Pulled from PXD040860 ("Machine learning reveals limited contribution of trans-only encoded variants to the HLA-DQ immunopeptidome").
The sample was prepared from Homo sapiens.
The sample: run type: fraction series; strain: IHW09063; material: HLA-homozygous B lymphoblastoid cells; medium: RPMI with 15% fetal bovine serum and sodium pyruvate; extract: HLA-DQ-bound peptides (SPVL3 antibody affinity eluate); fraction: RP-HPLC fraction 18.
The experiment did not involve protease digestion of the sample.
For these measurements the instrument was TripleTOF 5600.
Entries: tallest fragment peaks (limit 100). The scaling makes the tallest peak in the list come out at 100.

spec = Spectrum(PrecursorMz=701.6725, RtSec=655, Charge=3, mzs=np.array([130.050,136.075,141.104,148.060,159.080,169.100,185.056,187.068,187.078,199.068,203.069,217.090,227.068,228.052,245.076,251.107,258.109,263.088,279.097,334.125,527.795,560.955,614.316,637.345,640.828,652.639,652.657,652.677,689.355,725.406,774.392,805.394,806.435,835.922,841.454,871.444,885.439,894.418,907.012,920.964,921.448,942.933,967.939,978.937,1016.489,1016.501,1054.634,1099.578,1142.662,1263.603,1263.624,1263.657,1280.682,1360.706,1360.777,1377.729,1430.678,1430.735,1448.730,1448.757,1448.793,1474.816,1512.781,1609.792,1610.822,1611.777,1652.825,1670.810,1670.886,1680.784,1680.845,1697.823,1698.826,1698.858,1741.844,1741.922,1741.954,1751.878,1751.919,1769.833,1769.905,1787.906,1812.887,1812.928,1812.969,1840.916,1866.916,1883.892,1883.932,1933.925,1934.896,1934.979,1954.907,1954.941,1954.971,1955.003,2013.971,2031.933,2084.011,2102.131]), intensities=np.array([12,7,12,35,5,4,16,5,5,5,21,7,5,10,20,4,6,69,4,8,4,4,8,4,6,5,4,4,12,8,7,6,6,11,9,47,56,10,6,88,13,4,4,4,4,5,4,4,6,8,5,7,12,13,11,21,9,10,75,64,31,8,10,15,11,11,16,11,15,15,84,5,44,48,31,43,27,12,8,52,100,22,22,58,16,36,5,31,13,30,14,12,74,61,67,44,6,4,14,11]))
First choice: APGGGGKRYRAVYDYSAADE
Assignment confidence: 0.90
Chemical formula: C91H135N27O31; Theoretical neutral mass: 2101.9817 Da; Error: +6.6 ppm; Cleavages seen: 8 of 19; Protein match: LIM and SH3 domain protein 1 (LASP1, Q14847); Location: 199-218; Observed mass: 2101.996 Da; Residues whose order the peaks leave open: G3-D14
Labelled peaks: {"148.060": "y_1", "263.088": "y_2", "334.125": "y_3", "1934.896": "y_18", "967.939": "y_18 2+", "2031.933": "y_19", "1016.489": "y_19 2+", "169.100": "b_2", "1448.730": "b_14", "1611.777": "b_15", "806.435": "b_15 2+", "1698.826": "b_16", "1769.905": "b_17", "885.439": "b_17 2+", "1840.916": "b_18", "920.964": "b_18 2+", "130.050": "y_1-H2O", "245.076": "y_2-H2O", "2013.971": "y_19-H2O", "527.795": "b_11-NH3 2+", "1430.735": "b_14-H2O", "1680.845": "b_16-H2O", "1751.878": "b_17-H2O", "141.104": "a_2", "1812.928": "a_18", "258.109": "int. AAD", "136.075": "imm(Y)"}